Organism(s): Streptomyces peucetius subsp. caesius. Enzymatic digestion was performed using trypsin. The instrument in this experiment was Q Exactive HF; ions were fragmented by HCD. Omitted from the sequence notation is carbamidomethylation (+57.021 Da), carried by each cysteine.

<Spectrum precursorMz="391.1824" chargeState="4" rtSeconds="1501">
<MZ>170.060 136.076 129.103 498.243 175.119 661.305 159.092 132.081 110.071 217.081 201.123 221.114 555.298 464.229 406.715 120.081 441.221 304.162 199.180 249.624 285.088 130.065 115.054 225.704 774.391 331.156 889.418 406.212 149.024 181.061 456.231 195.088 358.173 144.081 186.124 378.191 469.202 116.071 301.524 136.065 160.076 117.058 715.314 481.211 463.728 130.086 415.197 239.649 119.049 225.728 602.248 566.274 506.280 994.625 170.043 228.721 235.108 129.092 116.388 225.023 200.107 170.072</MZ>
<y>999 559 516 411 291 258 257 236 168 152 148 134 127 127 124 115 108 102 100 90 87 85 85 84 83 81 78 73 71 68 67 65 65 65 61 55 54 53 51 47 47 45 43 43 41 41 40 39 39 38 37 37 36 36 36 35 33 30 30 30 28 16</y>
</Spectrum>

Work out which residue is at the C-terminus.
R, arginine.

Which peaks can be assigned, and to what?
H immonium 110.071
Y immonium 136.076
W immonium 159.092
y1 175.119
y3^2+ 221.114
y4^2+ 249.624
y2 304.162
y5^2+ 331.156
internal-GGKD 358.173
y3 441.221
y4-NH3 481.211
y4 498.243
y5 661.305
y6 774.391
y7 889.418

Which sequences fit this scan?
  WDEGGKDIYGHER - near certain, 99%